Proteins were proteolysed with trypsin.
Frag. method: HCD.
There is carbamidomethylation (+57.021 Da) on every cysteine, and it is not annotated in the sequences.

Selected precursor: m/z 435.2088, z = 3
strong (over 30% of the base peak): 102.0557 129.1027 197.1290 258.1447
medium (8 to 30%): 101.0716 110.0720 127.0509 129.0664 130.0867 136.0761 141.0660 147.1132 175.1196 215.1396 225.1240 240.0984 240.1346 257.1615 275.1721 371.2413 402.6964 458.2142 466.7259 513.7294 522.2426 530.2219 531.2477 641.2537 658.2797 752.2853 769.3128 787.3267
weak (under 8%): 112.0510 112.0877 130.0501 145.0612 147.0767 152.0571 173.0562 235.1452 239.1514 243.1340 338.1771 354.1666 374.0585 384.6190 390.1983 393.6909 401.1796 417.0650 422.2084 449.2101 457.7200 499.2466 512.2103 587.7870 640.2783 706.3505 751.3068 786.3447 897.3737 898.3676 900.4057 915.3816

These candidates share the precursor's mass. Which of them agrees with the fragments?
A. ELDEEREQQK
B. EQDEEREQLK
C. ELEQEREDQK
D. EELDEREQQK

Final answer: C, ELEQEREDQK.

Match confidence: near certain
Annotated peaks: y(1) at 147.1132; y(2) at 275.1721; y(3) at 390.1983; y(5)++ at 338.1771; y(6)++ at 402.6964; y(7)++ at 466.7259; y(8)++ at 531.2477; y(9)++ at 587.7870; b(2) at 243.1340; b(7)++ at 457.7200; y(1)-H2O at 129.1027; y(1)-NH3 at 130.0867; y(2)-H2O at 257.1615; y(2)-NH3 at 258.1447; y(6)-H2O++ at 393.6909; y(7)-NH3++ at 458.2142; y(8)-H2O++ at 522.2426; b(2)-H2O at 225.1240; b(3)-H2O at 354.1666; a(1) at 102.0557; a(2) at 215.1396; internal RED at 401.1796; internal ERED at 530.2219; imm. Q at 101.0716; imm. R-NH3 at 112.0877